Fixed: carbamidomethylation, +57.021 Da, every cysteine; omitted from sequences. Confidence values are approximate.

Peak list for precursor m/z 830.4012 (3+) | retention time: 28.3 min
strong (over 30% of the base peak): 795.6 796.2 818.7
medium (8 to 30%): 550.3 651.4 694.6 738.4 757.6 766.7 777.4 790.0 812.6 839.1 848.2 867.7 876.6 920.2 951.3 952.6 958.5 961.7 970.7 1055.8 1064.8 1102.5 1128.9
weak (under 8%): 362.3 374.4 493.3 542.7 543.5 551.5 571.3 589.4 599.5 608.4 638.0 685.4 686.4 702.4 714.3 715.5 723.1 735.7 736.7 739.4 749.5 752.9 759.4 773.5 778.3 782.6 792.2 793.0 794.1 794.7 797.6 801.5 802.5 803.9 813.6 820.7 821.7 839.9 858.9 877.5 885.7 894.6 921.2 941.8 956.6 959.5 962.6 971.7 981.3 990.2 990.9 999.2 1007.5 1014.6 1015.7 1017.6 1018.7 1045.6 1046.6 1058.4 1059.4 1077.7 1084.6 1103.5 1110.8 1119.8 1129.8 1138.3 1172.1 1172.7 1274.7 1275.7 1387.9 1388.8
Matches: {"TLCTILADKEEIGSYGSTGMQSK": 0.99}
Modified residues: only the fixed ones; Chemical formula: C104H173N27O39S2; Error: -0.3 ppm; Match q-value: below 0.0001; Observed mass: 2488.182 Da
Peak labels: y3 at 362.3, y4 at 493.3, y5 at 550.3, y5 isotope at 551.5, b5-H2O at 571.3, b5 at 589.4, y12^2 at 608.4, y6 at 651.4, b12^2 at 694.6, b6 at 702.4, y7 at 738.4, y7 isotope at 739.4, b14-H2O^2 at 757.6, b14^2 at 766.7, b7 at 773.5, y8-H2O at 777.4, y8-H2O isotope at 778.3, y8 at 795.6, y15^2 at 801.5, b15-H2O^2 at 839.1, b15^2 at 848.2, y16^2 at 858.9, b16-H2O^2 at 867.7, b16^2 at 876.6, b17^2 at 920.2, y18^2 at 951.3, y9 at 958.5, y9 isotope at 959.5, b18-H2O^2 at 961.7, b18^2 at 970.7, y10 at 1045.6, y10 isotope at 1046.6, b20-H2O^2 at 1055.8, b20^2 at 1064.8, y11 at 1102.5, y11 isotope at 1103.5, b21^2 at 1128.9, b22^2 at 1172.1, b11 at 1274.7, b11 isotope at 1275.7, b12 at 1387.9, b12 isotope at 1388.8

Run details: The sample derives from Eubacterium limosum. The sample: strain: ATCC 8486; material: cells; medium: defined medium with 50 mM proline betaine; treatment: growth substrate proline betaine. Enzyme: trypsin. Data were collected on Orbitrap Fusion. Fragment masses are of low resolution, good to about 0.5 m/z.